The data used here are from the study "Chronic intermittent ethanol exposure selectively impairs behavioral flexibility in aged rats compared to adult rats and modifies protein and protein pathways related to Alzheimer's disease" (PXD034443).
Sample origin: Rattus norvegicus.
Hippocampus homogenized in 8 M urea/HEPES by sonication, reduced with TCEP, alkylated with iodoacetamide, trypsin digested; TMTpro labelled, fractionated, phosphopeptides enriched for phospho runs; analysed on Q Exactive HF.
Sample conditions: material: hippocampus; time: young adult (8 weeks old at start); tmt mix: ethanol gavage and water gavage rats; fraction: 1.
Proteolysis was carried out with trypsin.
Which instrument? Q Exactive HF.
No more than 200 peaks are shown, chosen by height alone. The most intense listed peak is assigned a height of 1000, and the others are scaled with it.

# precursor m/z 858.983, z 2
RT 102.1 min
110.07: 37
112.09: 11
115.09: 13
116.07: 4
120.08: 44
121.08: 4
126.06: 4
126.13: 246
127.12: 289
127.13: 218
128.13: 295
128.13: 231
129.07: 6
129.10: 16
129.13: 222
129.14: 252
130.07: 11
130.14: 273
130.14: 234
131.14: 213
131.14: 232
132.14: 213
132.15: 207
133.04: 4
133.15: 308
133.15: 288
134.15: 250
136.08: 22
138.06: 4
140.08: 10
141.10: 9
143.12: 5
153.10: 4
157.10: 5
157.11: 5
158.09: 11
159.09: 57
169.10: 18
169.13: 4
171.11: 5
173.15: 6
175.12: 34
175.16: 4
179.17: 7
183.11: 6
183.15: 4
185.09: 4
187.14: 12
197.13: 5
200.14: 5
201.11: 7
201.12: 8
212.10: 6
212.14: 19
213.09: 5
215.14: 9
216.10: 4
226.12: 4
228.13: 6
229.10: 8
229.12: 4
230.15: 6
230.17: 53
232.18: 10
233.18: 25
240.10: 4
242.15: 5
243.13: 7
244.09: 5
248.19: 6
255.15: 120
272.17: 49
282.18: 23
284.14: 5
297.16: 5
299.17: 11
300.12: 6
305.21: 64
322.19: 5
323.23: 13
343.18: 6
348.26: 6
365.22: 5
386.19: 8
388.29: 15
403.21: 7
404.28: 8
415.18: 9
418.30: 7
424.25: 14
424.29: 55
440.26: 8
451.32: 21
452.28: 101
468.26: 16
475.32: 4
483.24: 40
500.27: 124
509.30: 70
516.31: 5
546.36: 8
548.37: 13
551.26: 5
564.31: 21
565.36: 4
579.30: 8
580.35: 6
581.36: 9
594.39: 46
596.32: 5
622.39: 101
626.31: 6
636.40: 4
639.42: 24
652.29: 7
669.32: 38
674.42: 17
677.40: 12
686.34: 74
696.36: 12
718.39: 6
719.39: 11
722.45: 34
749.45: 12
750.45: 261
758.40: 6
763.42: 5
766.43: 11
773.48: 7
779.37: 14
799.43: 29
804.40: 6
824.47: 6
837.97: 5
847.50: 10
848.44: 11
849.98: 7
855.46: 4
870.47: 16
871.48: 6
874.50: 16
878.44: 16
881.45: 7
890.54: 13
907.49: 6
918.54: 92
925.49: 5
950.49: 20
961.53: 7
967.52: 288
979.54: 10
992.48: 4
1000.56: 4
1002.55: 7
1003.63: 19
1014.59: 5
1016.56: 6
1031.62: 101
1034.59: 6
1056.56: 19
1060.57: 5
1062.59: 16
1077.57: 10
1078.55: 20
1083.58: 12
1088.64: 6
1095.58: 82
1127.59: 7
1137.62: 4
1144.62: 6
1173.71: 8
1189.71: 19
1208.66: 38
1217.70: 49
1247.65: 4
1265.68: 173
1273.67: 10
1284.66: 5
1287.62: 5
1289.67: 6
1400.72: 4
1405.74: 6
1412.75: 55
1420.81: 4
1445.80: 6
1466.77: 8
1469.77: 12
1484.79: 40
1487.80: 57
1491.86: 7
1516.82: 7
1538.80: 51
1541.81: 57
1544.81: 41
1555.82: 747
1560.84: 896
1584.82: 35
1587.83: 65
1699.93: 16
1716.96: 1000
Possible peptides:
1. [TMTpro]-FGLQPALWPMPR - 99%
Chemical formula: C76[13C]7H126N18[15N]2O17S; Theoretical neutral mass: 1715.9506 Da; Share of listed intensity explained: 70%; Precursor neutral mass: 1715.951 Da; Order not fixed by the main ion series: none
Fragment ions: {"112.09": "imm R-NH3", "120.08": "imm F", "121.08": "imm F isotope", "126.13": "reporter", "127.12": "reporter", "127.13": "reporter", "128.13": "reporter", "128.13": "reporter", "129.13": "reporter", "129.14": "reporter", "130.14": "reporter", "130.14": "reporter", "131.14": "reporter", "131.14": "reporter", "132.14": "reporter", "132.15": "reporter", "133.15": "reporter", "133.15": "reporter", "134.15": "reporter", "157.11": "y1-H2O", "158.09": "y1-NH3", "159.09": "imm W", "175.12": "y1", "255.15": "y2-NH3", "272.17": "y2", "282.18": "PAL internal", "297.16": "QPA internal", "299.17": "GLQ internal", "305.21": "cleaved tag", "386.19": "y3-NH3", "403.21": "y3", "415.18": "WPM internal", "424.29": "a1", "452.28": "b1", "468.26": "PALW internal", "483.24": "y4-NH3", "500.27": "y4", "509.30": "b2", "594.39": "a3", "596.32": "y10-NH3++", "622.39": "b3", "669.32": "y5-NH3", "686.34": "y5", "696.36": "PALWPM internal", "722.45": "a4", "750.45": "b4", "799.43": "y6", "847.50": "b5", "849.98": "precursor-H2O++", "870.47": "y7", "890.54": "a6", "918.54": "b6", "950.49": "y8-NH3", "967.52": "y8", "1003.63": "a7", "1014.59": "b7-NH3", "1031.62": "b7", "1078.55": "y9-NH3", "1095.58": "y9", "1189.71": "a8", "1208.66": "y10", "1217.70": "b8", "1265.68": "y11", "1445.80": "b10", "1716.96": "precursor"}